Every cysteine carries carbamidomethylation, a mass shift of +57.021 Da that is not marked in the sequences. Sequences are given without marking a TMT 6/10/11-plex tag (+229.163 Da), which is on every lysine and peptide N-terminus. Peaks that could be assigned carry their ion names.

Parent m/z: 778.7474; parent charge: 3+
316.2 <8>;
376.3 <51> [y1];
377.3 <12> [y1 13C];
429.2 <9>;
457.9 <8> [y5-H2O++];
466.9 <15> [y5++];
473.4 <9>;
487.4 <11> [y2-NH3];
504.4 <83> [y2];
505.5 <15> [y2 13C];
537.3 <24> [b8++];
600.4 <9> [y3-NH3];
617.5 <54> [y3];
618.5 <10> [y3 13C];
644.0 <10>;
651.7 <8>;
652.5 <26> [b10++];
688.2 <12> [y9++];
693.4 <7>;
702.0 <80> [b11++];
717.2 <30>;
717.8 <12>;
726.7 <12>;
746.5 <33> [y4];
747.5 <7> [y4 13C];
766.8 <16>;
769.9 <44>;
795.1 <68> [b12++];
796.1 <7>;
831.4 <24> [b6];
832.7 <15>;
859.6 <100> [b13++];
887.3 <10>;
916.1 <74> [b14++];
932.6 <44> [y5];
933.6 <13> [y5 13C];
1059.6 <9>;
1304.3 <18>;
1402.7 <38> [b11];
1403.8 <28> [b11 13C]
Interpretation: TENTGVELDDVWELQK [high]
Mods: only the fixed ones
Molecular formula: C97[13C]8H166N22[15N]2O35
Theoretical neutral mass: 2333.2157 Da
Precursor error: +2.0 ppm
Explained intensity: 79%
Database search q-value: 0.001
Taxon: Mus musculus
Precursor neutral mass: 2333.220 Da

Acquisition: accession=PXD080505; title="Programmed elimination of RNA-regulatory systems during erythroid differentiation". The study's record names Homo sapiens and Mus musculus. Recorded for this sample: material: sorted blood reticulocytes; method: TMT multiplexed, SPS-MS3 with FAIMS; fraction: BPRP fraction 10. Protease for the digest: trypsin. Precursors were fragmented using CID. Fragment m/z values are accurate only to about 0.5.